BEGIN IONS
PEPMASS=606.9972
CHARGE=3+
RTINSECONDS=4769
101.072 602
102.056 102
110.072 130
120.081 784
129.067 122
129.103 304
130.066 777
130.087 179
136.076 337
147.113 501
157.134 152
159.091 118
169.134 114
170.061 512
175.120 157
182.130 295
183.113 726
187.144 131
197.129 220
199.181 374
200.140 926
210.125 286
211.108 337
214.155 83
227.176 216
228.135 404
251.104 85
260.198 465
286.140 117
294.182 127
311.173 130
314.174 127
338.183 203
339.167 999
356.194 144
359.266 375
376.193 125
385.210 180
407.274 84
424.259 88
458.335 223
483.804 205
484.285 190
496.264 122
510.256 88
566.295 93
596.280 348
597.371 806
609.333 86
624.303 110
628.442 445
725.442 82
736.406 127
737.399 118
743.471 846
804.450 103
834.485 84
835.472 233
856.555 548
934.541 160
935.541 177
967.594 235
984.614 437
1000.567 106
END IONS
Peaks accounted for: {"y1 +K": 147.11, "y7": 804.45, "y9 +PV": 1000.57, "y1-H2O": 129.10, "y1-NH3": 130.09, "Imm-E": 102.06, "Imm-F": 120.08}
Peptide matches:
1) PGM[+15.9949]VVTFAPVNITTEVK	long shot
Neutral mass: 1817.970 Da

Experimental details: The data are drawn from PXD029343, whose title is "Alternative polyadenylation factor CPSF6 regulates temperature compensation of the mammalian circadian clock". The sample analysed here came from Homo sapiens. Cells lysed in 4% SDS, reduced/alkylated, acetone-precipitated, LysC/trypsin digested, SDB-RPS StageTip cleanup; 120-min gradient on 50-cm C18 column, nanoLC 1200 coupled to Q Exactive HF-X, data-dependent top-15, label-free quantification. Proteolytic enzyme: trypsin. Fragmentation = HCD.